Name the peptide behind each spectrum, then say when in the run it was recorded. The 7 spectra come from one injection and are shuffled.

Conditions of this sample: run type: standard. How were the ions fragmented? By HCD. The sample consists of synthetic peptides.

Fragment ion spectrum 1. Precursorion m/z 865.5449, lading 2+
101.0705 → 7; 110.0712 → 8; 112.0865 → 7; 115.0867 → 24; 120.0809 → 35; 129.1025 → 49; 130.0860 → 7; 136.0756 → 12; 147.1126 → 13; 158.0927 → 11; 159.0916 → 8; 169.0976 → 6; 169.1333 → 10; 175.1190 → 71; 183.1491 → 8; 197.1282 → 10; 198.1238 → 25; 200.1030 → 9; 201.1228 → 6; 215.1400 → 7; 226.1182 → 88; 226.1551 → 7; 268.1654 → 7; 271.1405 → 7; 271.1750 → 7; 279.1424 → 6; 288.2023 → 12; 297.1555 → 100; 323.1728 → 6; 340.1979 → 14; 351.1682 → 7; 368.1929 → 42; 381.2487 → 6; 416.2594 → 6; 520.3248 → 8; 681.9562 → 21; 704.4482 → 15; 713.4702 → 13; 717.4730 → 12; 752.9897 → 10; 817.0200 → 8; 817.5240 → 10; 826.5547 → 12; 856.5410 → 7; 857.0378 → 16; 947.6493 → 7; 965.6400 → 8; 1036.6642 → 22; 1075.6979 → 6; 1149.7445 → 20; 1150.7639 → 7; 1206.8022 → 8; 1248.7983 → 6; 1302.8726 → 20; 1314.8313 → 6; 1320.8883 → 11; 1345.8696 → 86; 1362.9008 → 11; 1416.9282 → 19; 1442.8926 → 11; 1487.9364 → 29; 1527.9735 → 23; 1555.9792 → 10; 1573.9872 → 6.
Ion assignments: 101.0705 is imm Q; 112.0865 is imm R-NH3; 158.0927 is y1-NH3; 169.0976 is int. AP; 169.1333 is int. PV-CO; 175.1190 is y1; 197.1282 is int. PV; 198.1238 is a2; 200.1030 is int. QA; 226.1182 is b2; 268.1654 is int. APV; 271.1405 is int. QAA; 271.1750 is y2-NH3; 279.1424 is b3-H2O; 288.2023 is y2; 297.1555 is b3; 340.1979 is a4; 351.1682 is b4-NH3; 368.1929 is b4; 381.2487 is int. APVL; 416.2594 is y3; 681.9562 is y12++; 713.4702 is y6; 717.4730 is y13++; 752.9897 is y14++; 817.0200 is y15++; 817.5240 is y15++ M+1; 826.5547 is y7; 856.5410 is p-H2O++; 857.0378 is p-NH3++; 965.6400 is y8-NH3; 1036.6642 is y9-NH3; 1149.7445 is y10-NH3; 1314.8313 is b13; 1345.8696 is y12-NH3; 1362.9008 is y12; 1416.9282 is y13-NH3; 1442.8926 is b14; 1487.9364 is y14-NH3; 1527.9735 is a15; 1555.9792 is b15
Possible identities:
1. PQAAPVLARLALLQLR | 99%
Recorded at 53.0 min

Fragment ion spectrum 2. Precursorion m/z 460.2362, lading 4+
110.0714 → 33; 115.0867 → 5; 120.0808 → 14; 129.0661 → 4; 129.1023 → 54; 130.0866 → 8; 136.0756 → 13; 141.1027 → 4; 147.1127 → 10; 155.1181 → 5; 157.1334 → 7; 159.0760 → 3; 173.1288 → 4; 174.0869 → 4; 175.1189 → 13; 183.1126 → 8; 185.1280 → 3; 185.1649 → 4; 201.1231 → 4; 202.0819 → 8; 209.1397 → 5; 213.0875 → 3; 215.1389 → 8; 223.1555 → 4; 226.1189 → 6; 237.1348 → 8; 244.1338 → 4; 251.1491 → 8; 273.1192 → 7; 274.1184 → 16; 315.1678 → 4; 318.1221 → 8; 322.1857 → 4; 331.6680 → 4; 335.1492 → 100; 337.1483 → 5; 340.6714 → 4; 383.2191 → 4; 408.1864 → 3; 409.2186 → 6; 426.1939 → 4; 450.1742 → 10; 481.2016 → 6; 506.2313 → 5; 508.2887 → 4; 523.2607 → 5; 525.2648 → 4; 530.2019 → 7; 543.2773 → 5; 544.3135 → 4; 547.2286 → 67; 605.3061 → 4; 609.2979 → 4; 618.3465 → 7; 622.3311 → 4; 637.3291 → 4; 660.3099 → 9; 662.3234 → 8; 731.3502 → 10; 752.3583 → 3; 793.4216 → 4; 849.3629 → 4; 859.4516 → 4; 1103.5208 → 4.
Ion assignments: 110.0714 is imm H; 157.1334 is int. AL-CO; 159.0760 is int. SA; 174.0869 is int. NS-CO; 175.1189 is y1; 185.1280 is int. AL; 202.0819 is int. NS; 209.1397 is int. HV-CO; 213.0875 is int. PD; 223.1555 is int. LH-CO; 237.1348 is int. HV; 251.1491 is int. LH; 273.1192 is int. NSA; 274.1184 is y4++; 315.1678 is b3; 318.1221 is y2-NH3; 322.1857 is int. ALH; 335.1492 is y2; 409.2186 is int. SALH; 450.1742 is y3; 481.2016 is int. HVED; 530.2019 is y4-NH3; 547.2286 is y4; 618.3465 is b6-H2O; 660.3099 is y5; 731.3502 is y6; 859.4516 is y7; 1103.5208 is y9
Possible identities:
1. INSALHVEDKAIPDC(+57.02)R | 98%
Recorded at 26.4 min

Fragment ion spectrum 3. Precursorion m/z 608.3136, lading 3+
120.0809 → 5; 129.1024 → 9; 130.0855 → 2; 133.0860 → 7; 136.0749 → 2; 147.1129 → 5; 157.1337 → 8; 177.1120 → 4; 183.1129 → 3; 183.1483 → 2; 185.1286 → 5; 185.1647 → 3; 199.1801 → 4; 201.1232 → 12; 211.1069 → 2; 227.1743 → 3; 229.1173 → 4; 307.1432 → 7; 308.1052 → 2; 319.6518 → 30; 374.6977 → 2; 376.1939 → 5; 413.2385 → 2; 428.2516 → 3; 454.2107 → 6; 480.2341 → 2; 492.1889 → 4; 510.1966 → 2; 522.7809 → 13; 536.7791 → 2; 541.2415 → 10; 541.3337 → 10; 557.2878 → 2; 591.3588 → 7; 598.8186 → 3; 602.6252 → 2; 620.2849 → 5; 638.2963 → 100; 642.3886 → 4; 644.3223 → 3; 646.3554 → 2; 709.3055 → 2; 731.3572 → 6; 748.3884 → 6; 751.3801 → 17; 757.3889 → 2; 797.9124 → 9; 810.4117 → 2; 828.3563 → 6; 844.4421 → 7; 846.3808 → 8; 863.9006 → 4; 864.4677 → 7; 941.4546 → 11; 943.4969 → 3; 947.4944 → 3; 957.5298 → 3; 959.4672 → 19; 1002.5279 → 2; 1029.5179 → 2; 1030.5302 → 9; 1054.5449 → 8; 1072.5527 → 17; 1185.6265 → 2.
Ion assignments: 120.0809 is imm F; 129.1024 is y1-H2O; 130.0855 is y1-NH3; 147.1129 is y1; 157.1337 is int. AL-CO; 185.1286 is int. AL; 199.1801 is int. LL-CO; 201.1232 is a2; 211.1069 is b2-H2O; 227.1743 is int. LL; 229.1173 is b2; 307.1432 is y2; 308.1052 is int. FC(+57.02); 319.6518 is y5++; 376.1939 is y6++; 413.2385 is int. DALL; 428.2516 is int. KDAL; 454.2107 is y3; 480.2341 is b9++; 492.1889 is int. PSFC(+57.02); 536.7791 is b10++; 541.2415 is y4; 620.2849 is y5-H2O; 638.2963 is y5; 646.3554 is y11++; 751.3801 is y6; 797.9124 is y14++; 846.3808 is b8; 864.4677 is y7; 941.4546 is b9-H2O; 959.4672 is b9; 1054.5449 is b10-H2O; 1072.5527 is b10; 1185.6265 is b11
Possible identities:
1. EVSSEKDALLLPSFC(+57.02)K | 99%
Recorded at 41.4 min

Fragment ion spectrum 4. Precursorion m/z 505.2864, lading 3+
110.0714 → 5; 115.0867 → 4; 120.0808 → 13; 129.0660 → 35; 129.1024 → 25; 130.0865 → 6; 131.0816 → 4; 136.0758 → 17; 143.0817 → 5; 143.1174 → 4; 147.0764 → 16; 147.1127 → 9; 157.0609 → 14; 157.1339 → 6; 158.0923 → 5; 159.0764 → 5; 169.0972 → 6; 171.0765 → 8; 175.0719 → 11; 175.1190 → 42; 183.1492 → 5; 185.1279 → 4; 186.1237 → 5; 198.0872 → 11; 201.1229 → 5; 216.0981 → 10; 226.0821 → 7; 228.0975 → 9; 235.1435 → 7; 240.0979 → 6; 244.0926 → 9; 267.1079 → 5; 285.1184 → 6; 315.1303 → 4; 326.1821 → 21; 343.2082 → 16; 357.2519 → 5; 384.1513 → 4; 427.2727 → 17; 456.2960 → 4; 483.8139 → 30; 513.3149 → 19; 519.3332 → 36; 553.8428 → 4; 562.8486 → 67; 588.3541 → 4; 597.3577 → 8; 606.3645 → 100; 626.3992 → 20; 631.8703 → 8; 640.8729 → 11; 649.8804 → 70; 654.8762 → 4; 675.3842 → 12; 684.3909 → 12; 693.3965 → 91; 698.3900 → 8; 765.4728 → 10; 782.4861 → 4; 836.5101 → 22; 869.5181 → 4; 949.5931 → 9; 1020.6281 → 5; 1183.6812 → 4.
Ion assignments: 129.0660 is b2; 131.0816 is int. AS-CO; 147.0764 is int. SS-CO; 157.0609 is int. SS-H2O; 157.1339 is int. AL-CO; 158.0923 is y1-NH3; 159.0764 is int. AS; 169.0972 is int. PA; 175.0719 is int. SS; 175.1190 is y1; 185.1279 is int. AL; 198.0872 is b3-H2O; 216.0981 is b3; 285.1184 is b4-H2O; 326.1821 is y3-NH3; 343.2082 is y3; 427.2727 is y8++; 456.2960 is y4; 483.8139 is y9++; 513.3149 is y5; 519.3332 is y10++; 553.8428 is y11-H2O++; 562.8486 is y11++; 597.3577 is y12-H2O++; 606.3645 is y12++; 626.3992 is y6; 640.8729 is y13-H2O++; 649.8804 is y13++; 684.3909 is y14-H2O++; 693.3965 is y14++; 765.4728 is y7-NH3; 836.5101 is y8-NH3; 949.5931 is y9-NH3; 1020.6281 is y10-NH3
Possible identities:
1. GASSSSALARLGLPAR | 99%
Recorded at 35.9 min

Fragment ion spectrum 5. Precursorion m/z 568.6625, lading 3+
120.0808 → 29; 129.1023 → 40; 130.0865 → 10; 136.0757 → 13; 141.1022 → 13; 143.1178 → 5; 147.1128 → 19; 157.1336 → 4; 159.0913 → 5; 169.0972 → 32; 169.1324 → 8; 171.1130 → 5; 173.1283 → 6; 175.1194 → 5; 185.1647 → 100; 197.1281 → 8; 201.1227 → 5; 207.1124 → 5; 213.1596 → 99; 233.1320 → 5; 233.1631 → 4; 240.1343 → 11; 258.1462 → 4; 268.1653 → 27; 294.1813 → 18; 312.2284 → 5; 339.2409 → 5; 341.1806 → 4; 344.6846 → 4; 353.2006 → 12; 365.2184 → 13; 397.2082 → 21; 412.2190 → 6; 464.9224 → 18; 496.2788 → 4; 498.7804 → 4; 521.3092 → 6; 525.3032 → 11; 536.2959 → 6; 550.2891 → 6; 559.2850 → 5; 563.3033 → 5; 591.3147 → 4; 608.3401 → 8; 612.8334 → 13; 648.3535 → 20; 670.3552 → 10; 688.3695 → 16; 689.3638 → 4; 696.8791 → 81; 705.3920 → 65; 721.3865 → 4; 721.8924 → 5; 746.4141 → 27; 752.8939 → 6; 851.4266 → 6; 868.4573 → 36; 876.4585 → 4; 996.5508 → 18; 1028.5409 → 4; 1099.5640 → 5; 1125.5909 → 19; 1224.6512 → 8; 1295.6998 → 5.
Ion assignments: 120.0808 is imm F; 129.1023 is y1-H2O; 130.0865 is y1-NH3; 136.0757 is imm Y; 141.1022 is int. PA-CO; 143.1178 is int. AV-CO; 147.1128 is y1; 169.0972 is int. PA; 169.1324 is int. VP-CO; 171.1130 is int. AV; 185.1647 is a2; 197.1281 is int. VP; 213.1596 is b2; 240.1343 is int. EK-H2O; 258.1462 is int. EK; 268.1653 is int. VPA; 294.1813 is y2; 312.2284 is b3; 341.1806 is int. PSGV; 344.6846 is y7-NH3++; 353.2006 is y7++; 365.2184 is y3; 397.2082 is int. PAVE; 412.2190 is int. PSGVA; 464.9224 is y13+++; 498.7804 is y9++; 521.3092 is y5; 525.3032 is int. PAVEK; 559.2850 is int. PSGVAF; 563.3033 is y10++; 591.3147 is y6-NH3; 608.3401 is y6; 612.8334 is y11++; 648.3535 is y12++; 688.3695 is y7-NH3; 696.8791 is y13++; 705.3920 is y7; 746.4141 is y14++; 851.4266 is y8-NH3; 868.4573 is y8; 996.5508 is y9; 1125.5909 is y10; 1295.6998 is y12
Possible identities:
1. LVVPAVEKYPSGVAFK | 99%
Recorded at 39.3 min

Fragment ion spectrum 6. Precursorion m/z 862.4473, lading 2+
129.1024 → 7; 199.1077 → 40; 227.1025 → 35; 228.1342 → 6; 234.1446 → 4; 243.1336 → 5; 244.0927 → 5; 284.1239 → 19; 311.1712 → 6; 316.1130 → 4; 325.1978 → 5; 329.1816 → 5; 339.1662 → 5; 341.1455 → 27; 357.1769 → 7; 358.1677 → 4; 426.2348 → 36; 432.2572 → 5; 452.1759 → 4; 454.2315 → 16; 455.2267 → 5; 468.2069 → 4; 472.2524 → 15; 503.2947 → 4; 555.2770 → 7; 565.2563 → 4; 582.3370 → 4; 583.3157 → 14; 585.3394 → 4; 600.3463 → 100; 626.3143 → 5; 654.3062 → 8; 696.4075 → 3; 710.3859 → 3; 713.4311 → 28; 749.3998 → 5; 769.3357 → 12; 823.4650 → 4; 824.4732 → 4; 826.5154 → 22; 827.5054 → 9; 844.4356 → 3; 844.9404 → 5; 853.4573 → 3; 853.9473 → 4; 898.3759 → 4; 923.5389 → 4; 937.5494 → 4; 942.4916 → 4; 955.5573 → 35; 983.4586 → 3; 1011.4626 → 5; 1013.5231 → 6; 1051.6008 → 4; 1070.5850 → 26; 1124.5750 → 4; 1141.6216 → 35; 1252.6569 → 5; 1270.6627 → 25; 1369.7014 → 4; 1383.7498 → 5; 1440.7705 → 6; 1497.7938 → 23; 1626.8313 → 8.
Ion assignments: 129.1024 is y1-H2O; 199.1077 is a2; 227.1025 is b2; 228.1342 is int. GGL; 243.1336 is int. LE; 244.0927 is int. EGG; 284.1239 is b3; 316.1130 is int. EAD; 325.1978 is int. PAR; 341.1455 is b4; 357.1769 is int. EGGL; 426.2348 is a5; 432.2572 is y3; 454.2315 is b5; 503.2947 is y4; 565.2563 is b6-H2O; 582.3370 is y5-H2O; 583.3157 is y5-NH3; 600.3463 is y5; 626.3143 is a7; 654.3062 is b7; 696.4075 is y6-NH3; 713.4311 is y6; 749.3998 is y14++; 769.3357 is b8; 826.5154 is y7; 898.3759 is b9; 937.5494 is y8-H2O; 955.5573 is y8; 1011.4626 is b10; 1070.5850 is y9; 1141.6216 is y10; 1252.6569 is y11-H2O; 1270.6627 is y11; 1383.7498 is y12; 1440.7705 is y13; 1497.7938 is y14; 1626.8313 is y15
Possible identities:
1. PEGGLEADELLPAREK | 99%
Recorded at 34.7 min

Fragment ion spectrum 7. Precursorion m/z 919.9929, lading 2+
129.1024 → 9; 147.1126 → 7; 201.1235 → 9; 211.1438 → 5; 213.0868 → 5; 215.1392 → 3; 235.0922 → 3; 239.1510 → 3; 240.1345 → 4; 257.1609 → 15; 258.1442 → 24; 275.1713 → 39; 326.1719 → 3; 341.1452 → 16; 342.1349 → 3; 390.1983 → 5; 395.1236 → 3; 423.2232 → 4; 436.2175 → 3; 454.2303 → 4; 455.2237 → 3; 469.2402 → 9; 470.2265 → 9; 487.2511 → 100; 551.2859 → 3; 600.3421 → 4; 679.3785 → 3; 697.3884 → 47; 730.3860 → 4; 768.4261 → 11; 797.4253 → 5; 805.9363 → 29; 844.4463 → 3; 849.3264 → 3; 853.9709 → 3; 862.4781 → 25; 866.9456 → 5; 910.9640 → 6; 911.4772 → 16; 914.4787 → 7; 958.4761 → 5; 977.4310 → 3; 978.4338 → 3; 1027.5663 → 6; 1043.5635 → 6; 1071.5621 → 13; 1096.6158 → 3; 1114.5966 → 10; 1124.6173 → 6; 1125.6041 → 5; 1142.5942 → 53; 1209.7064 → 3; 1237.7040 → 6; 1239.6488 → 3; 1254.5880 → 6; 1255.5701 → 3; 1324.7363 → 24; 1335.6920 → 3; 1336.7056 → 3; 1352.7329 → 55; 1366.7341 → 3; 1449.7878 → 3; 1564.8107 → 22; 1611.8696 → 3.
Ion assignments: 129.1024 is y1-H2O; 147.1126 is y1; 201.1235 is a2; 211.1438 is int. LP; 213.0868 is int. PD; 257.1609 is y2-H2O; 258.1442 is y2-NH3; 275.1713 is y2; 326.1719 is b3; 341.1452 is int. PDQ; 390.1983 is y3; 423.2232 is int. PLPD; 454.2303 is int. LPDQ; 469.2402 is y4-H2O; 470.2265 is y4-NH3; 487.2511 is y4; 551.2859 is int. PLPDQ; 679.3785 is y6-H2O; 697.3884 is y6; 730.3860 is b6; 768.4261 is y7; 797.4253 is y14-NH3++; 805.9363 is y14++; 853.9709 is y15-NH3++; 862.4781 is y15++; 911.4772 is p-NH3++; 958.4761 is b8; 1043.5635 is a9; 1071.5621 is b9; 1114.5966 is a10; 1142.5942 is b10; 1239.6488 is b11; 1324.7363 is a12; 1352.7329 is b12; 1366.7341 is y12; 1449.7878 is b13; 1564.8107 is b14
Possible identities:
1. DLPFTRNNLAPLPDQK | 99%
Recorded at 40.3 min